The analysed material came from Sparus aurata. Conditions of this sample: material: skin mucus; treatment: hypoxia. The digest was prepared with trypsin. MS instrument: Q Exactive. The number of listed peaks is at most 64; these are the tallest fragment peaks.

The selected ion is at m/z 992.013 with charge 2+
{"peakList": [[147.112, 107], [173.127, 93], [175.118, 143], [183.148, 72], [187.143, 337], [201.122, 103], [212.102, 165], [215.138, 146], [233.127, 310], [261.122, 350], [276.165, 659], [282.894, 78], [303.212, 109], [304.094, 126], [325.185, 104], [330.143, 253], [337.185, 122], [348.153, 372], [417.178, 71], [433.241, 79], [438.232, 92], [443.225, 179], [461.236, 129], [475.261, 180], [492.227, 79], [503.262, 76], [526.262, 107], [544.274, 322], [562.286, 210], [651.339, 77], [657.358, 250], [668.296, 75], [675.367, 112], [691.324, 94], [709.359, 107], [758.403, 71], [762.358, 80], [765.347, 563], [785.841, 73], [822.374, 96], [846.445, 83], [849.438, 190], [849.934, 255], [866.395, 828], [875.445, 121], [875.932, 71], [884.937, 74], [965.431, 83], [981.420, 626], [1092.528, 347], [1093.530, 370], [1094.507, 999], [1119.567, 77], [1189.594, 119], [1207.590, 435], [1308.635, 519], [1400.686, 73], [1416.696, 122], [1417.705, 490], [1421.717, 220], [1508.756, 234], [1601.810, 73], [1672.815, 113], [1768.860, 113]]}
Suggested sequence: TLPYSLTIIDTPGYGDTR (confidence 90%)
Elemental formula: C89H139N21O30
Share of listed intensity explained: 64%
Bonds covered: 12 of 17
Neutral mass: 1982.011 Da
Residues whose order the peaks leave open: T1-L2, P3-Y4, G13-D16
Matched peaks: 173.127 (int. SL-CO), 175.118 (y1), 187.143 (a2), 201.122 (int. SL), 215.138 (b2), 233.127 (int. PY-CO), 261.122 (int. PY), 276.165 (y2), 330.143 (int. PYS-H2O), 348.153 (int. PYS), 461.236 (int. LPYS), 544.274 (b5-H2O), 562.286 (b5), 657.358 (b6-H2O), 668.296 (y6), 675.367 (b6), 758.403 (b7-H2O), 765.347 (y7), 866.395 (y8), 875.932 (y16-H2O++), 884.937 (y16++), 981.420 (y9), 1094.507 (y10), 1207.590 (y11), 1308.635 (y12), 1421.717 (y13), 1508.756 (y14), 1768.860 (y16)